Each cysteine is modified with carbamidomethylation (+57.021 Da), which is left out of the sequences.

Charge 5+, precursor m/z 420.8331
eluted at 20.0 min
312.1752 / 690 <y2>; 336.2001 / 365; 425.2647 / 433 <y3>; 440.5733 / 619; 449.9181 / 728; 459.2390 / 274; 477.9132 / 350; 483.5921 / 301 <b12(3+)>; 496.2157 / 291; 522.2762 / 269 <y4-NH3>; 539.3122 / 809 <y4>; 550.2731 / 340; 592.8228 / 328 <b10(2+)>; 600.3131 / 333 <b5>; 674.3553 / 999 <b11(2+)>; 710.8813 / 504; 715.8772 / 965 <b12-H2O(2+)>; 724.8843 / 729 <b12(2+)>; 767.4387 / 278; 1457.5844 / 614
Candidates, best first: {"GRKEEVVTREYTINLHR": "90%"}
Mods: none | Chemical formula: C90H150N30O28 | Precursor error: +2.6 ppm | Bonds covered: 7 of 16 | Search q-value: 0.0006 | Order taken from the database: G1-E5, V6-E10, H16-R17

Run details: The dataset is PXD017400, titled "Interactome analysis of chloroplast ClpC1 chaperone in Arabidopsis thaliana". Sampled organism(s): Arabidopsis thaliana. Conditions of this sample: material: rosette leaf, StrepTactin affinity eluate. Digest: trypsin. Instrument | Q Exactive.